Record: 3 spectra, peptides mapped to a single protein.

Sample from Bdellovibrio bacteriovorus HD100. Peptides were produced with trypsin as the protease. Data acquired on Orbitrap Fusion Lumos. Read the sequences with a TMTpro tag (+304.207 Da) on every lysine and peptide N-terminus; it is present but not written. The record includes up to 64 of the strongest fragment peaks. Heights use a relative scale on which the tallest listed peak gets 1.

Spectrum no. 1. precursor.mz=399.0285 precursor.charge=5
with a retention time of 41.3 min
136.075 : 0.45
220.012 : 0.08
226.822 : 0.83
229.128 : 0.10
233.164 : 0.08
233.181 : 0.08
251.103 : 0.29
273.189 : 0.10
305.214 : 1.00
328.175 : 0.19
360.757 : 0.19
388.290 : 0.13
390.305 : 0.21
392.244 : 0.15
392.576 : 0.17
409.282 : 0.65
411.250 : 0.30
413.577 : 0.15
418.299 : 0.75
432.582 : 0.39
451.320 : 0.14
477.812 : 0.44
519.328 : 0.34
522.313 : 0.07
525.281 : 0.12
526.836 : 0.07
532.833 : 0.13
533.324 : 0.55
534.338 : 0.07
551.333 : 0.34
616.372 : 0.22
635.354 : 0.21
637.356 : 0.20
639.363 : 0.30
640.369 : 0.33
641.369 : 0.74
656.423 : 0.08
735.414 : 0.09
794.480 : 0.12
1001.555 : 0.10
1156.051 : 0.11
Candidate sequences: {"LDYGHM(ox)HPIRK": "confident, 99%"}
What each peak is: [(451.320, "y1"), (360.757, "y3++"), (409.282, "y4++"), (273.189, "y4+++"), (477.812, "y5++"), (551.333, "y6++"), (413.577, "y7+++"), (432.582, "y8+++"), (525.281, "y10+++"), (418.299, "b1"), (533.324, "b2"), (519.328, "y6-CH4SO++"), (390.305, "a1"), (136.075, "immonium Y"), (305.214, "intact tag")]

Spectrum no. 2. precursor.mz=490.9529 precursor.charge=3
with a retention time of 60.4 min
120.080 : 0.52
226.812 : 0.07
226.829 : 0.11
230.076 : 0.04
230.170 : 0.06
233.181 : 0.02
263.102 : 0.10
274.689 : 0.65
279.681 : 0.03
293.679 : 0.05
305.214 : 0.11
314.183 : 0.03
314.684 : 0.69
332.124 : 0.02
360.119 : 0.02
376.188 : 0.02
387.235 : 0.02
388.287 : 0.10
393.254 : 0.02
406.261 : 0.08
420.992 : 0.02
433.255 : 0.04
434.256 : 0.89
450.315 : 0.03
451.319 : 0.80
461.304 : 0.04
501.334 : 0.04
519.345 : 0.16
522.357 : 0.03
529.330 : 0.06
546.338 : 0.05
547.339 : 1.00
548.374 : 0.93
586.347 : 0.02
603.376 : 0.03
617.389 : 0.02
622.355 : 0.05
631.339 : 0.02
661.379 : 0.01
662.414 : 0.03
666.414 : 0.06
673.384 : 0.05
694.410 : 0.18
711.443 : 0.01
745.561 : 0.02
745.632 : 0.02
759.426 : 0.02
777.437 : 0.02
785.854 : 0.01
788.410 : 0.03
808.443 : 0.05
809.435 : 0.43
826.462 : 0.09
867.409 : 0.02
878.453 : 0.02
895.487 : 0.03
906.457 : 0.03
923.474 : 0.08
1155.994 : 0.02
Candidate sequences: {"EIFDNPK": "confident, 99%"}
What each peak is: [(451.319, "y1"), (548.374, "y2"), (274.689, "y2++"), (662.414, "y3"), (777.437, "y4"), (434.256, "b1"), (547.339, "b2"), (694.410, "b3"), (809.435, "b4"), (923.474, "b5"), (759.426, "y4-H2O"), (529.330, "b2-H2O"), (906.457, "b5-NH3"), (406.261, "a1"), (519.345, "a2"), (666.414, "a3"), (895.487, "a5"), (230.076, "internal DN"), (263.102, "internal FD"), (376.188, "internal IFD"), (120.080, "immonium F"), (305.214, "intact tag")]

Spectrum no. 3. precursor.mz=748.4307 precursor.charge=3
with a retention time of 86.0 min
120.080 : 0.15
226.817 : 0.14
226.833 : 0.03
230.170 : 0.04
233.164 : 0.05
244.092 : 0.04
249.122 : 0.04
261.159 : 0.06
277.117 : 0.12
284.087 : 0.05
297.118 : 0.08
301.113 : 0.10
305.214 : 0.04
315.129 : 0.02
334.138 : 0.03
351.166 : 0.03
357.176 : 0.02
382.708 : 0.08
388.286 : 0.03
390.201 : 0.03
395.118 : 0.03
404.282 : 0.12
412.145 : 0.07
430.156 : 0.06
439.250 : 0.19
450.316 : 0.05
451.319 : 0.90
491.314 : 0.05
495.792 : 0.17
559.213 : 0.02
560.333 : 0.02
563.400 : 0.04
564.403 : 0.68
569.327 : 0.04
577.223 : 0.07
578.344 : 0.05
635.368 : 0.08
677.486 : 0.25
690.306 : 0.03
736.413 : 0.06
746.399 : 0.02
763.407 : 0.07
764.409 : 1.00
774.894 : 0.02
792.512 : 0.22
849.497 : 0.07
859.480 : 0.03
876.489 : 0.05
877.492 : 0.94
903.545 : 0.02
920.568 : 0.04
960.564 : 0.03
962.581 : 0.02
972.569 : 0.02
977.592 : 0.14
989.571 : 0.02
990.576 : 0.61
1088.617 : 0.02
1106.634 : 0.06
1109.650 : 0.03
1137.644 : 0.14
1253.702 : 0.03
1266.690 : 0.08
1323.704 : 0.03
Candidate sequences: {"VSSGEILFEGQDLLK": "confident, 99%"}
What each peak is: [(451.319, "y1"), (564.403, "y2"), (677.486, "y3"), (792.512, "y4"), (920.568, "y5"), (977.592, "y6"), (1106.634, "y7"), (1253.702, "y8"), (404.282, "b1"), (491.314, "b2"), (578.344, "b3"), (635.368, "b4"), (764.409, "b5"), (877.492, "b6"), (990.576, "b7"), (1137.644, "b8"), (1266.690, "b9"), (1323.704, "b10"), (903.545, "y5-NH3"), (960.564, "y6-NH3"), (1088.617, "y7-H2O"), (560.333, "b3-H2O"), (746.399, "b5-H2O"), (859.480, "b6-H2O"), (972.569, "b7-H2O"), (736.413, "a5"), (849.497, "a6"), (962.581, "a7"), (1109.650, "a8"), (233.164, "internal LF-CO"), (244.092, "internal QD"), (249.122, "internal FE-CO"), (261.159, "internal LF"), (277.117, "internal FE"), (297.118, "internal EGQ-H2O"), (301.113, "internal GQD"), (315.129, "internal EGQ"), (334.138, "internal FEG"), (357.176, "internal QDL"), (390.201, "internal LFE"), (430.156, "internal EGQD"), (120.080, "immonium F"), (305.214, "intact tag")]

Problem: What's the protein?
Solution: ABC-type dipeptide transport system, ATPase component (dppD, Q6MNM5).

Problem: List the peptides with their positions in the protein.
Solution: VSSGEILFEGQDLLK (66-80), EIFDNPK (243-249), LDYGHMHPIRK (382-392).

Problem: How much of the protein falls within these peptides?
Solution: Of 569 residues, they cover 33 (6%).